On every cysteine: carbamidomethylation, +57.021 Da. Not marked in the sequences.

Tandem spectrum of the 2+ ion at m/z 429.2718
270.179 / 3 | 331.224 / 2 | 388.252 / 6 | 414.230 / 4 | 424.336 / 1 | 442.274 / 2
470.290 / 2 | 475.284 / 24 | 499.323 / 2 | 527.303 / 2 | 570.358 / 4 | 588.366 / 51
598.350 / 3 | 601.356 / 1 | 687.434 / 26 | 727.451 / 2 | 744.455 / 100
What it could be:
#1 LGVLSGLAK	99%
Monoisotopic mass: 856.5382 Da; Mass error: -10.7 ppm; Cleavages seen: 5 of 8; Neutral mass: 856.529 Da
Assignments:
ion	m/z
y8	744.455
y6	588.366
y7	687.434
y5	475.284
y4	388.252
y6-H2O	570.358
b3	270.179
b5	470.290

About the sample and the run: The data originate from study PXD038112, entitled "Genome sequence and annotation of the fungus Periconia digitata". Taxonomy: Periconia digitata. Experimental condition: strain: Y3 (CNCM I-4278); material: mycelium. Proteins were proteolysed with trypsin. The mass spectrometer used for acquisition was timsTOF Pro.